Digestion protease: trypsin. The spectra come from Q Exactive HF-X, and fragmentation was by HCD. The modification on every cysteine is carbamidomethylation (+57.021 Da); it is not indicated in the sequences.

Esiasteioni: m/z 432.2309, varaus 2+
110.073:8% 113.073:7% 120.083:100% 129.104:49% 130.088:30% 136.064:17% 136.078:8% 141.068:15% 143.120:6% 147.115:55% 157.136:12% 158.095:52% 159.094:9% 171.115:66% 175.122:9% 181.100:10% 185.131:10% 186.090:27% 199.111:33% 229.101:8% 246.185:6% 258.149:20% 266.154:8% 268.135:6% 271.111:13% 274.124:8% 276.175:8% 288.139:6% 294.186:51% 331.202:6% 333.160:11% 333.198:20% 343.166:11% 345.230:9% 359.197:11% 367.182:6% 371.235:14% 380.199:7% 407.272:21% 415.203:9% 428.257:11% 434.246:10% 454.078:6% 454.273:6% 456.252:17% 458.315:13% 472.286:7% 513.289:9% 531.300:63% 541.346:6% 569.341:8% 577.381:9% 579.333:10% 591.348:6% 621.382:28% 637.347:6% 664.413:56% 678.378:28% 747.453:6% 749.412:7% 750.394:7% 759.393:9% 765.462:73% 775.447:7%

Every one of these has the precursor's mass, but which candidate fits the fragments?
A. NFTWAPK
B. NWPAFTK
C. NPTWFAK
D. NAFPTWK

D: NAFPTWK. Matched b and y ions: 2 for A, 2 for B, 2 for C and 8 for D.

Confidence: 99%
Fragment ions: 120.08 F immonium | 129.10 y1-H2O | 130.09 y1-NH3 | 147.12 y1 | 158.10 a2 | 159.09 W immonium | 186.09 b2 | 266.15 y4^2 | 333.16 b3 | 333.20 y2 | 434.25 y3 | 513.29 y4-H2O | 531.30 y4 | 678.38 y5 | 749.41 y6